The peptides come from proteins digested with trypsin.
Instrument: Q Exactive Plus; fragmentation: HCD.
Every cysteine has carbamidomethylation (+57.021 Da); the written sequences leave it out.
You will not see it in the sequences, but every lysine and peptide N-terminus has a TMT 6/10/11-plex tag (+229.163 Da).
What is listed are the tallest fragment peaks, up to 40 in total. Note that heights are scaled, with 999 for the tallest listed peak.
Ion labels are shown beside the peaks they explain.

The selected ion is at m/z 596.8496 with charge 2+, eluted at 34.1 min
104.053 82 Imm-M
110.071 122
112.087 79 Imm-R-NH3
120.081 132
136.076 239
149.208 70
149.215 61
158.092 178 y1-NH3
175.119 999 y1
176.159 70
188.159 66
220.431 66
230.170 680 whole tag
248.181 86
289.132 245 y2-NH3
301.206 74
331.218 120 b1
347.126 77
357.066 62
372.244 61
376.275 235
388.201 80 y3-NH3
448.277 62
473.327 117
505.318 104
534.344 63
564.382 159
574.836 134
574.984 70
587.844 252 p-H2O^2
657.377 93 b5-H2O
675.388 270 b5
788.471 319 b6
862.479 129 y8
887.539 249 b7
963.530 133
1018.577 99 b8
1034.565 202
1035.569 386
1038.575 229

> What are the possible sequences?
#1 TGSLSIVMR - near certain

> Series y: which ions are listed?
y1 and y8.

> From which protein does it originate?
PilT/PilU family type 4a pilus ATPase (DQK91_14980, A0A6P1ZDQ2), residues 100 to 108.